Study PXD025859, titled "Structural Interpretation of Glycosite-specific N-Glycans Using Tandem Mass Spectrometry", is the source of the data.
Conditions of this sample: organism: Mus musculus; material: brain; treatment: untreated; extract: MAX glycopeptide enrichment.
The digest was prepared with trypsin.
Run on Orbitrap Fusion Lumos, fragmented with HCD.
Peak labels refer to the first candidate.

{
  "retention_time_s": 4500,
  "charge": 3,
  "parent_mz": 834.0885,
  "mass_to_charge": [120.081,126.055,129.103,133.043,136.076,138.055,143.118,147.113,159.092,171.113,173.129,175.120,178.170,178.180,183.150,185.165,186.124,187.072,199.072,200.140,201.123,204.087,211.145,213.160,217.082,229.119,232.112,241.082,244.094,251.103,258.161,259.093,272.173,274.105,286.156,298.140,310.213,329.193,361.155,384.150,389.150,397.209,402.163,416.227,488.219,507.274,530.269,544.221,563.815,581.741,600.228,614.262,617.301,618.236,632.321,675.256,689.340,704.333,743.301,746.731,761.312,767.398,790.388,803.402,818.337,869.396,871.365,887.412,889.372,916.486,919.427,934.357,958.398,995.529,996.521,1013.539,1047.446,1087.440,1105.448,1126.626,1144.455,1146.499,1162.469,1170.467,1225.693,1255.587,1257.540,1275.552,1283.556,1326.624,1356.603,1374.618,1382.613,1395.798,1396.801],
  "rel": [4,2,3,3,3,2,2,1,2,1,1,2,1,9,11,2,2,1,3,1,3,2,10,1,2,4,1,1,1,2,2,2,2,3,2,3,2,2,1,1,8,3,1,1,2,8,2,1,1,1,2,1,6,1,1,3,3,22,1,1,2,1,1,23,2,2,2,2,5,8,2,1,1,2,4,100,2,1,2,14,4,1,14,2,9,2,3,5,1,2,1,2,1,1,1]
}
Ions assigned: 175.12 = y1 | 272.17 = y2 | 329.19 = y3 | 416.23 = y4 | 530.27 = y5 | 617.30 = y6 | 704.33 = y7 | 803.40 = y8 | 916.49 = y9 | 1013.54 = y10 | 507.27 = y10²⁺ | 1126.63 = y11 | 563.82 = y11²⁺ | 1225.69 = y12 | 1395.80 = y14 | 229.12 = b2 | 389.15 = b3 | 488.22 = b4 | 761.31 = b7 | 818.34 = b8 | 889.37 = b9 | 1105.45 = b11 | 1162.47 = b12 | 1275.55 = b13 | 1374.62 = b14 | 995.53 = y10-H2O | 996.52 = y10-NH3 | 614.26 = b6-H2O | 743.30 = b7-H2O | 871.37 = b9-H2O | 958.40 = b10-H2O | 1087.44 = b11-H2O | 1144.46 = b12-H2O | 1257.54 = b13-H2O | 1356.60 = b14-H2O | 201.12 = a2 | 361.16 = a3 | 143.12 = int GI-CO | 171.11 = int GI | 183.15 = int LP-CO | 185.17 = int IV-CO | 187.07 = int EG | 199.07 = int SE-H2O | 211.15 = int LP | 213.16 = int IV | 217.08 = int SE | 274.11 = int GSE | 310.21 = int VLP | 133.04 = imm. C(cam) | 1396.80 = y14 13C
Candidate sequences:
* VEC[Carbamidomethyl]VGSEGASEGIVLPLVSSNSGPR - almost certain
Share of listed intensity explained: 79%
Bonds covered: 20 of 24
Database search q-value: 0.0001
Protein match: Intercellular adhesion molecule 5 (Icam5, Q60625)
Organism: Mus musculus
Measured neutral mass: 2499.244 Da
Order not fixed by the main ion series: V1-E2, G5-E7, S10-E11